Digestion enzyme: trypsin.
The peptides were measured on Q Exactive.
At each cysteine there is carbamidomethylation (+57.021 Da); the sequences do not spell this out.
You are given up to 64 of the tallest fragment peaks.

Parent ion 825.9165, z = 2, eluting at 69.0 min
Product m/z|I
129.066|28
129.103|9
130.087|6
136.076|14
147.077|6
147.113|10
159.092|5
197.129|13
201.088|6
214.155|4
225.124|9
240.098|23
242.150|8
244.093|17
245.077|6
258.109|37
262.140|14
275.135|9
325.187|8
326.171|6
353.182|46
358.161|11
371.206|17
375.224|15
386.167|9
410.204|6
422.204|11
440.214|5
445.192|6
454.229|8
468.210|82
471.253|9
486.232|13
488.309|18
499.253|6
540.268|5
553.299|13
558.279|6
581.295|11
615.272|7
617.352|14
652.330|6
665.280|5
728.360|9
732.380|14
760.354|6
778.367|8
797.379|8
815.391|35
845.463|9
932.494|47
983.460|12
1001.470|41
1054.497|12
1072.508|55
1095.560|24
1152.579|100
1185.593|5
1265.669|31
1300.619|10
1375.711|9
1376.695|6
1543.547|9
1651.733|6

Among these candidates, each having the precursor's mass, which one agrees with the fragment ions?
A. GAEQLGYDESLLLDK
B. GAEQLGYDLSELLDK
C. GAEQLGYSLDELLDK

The answer is GAEQLGYSLDELLDK, option C.

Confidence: 99%
Ions assigned: 129.066 b2; 129.103 y1-H2O; 130.087 y1-NH3; 136.076 imm. Y; 147.113 y1; 201.088 int(AE); 214.155 int(QL-CO); 240.098 b3-H2O; 242.150 int(QL); 245.077 int(DE); 258.109 b3; 262.140 y2; 358.161 int(LDE); 375.224 y3; 386.167 b4; 445.192 int(SLDE); 488.309 y4; 499.253 b5; 617.352 y5; 732.380 y6; 845.463 y7; 932.494 y8; 1095.560 y9; 1152.579 y10; 1265.669 y11; 1375.711 y12-H2O; 1376.695 y12-NH3